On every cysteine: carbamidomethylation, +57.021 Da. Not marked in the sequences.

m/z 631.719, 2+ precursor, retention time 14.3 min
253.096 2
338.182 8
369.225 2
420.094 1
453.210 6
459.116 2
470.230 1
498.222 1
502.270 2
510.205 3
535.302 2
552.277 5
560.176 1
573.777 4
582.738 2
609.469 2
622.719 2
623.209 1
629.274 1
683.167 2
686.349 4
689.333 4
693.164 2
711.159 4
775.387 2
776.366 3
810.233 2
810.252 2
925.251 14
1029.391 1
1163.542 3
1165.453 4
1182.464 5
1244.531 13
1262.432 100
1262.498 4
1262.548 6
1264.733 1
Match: Y[Phospho]Y[Phospho]SHVDYR
Assignment confidence: firm
Modified residues: phosphorylation on Y1 and phosphorylation on Y2; Intensity explained: 70%; Bond coverage: 6 of 7; Taxon: Homo sapiens; Measured neutral mass: 1261.423 Da; Order taken from the database: Y7-R8
Fragment assignments: {"338.182": "y2", "453.210": "y3", "510.205": "y7++", "552.277": "y4", "582.738": "precursor-H3PO4++", "622.719": "precursor-H2O++", "623.209": "precursor-NH3++", "683.167": "a4", "689.333": "y5", "711.159": "b4", "776.366": "y6", "810.233": "b5", "925.251": "b6", "1262.432": "precursor"}

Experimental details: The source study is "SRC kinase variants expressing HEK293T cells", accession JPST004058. This one is from Homo sapiens. Sample details: strain: HEK293T; material: cell lysate; extract: TiO2 phosphopeptide enrichment. Digestion protease: trypsin.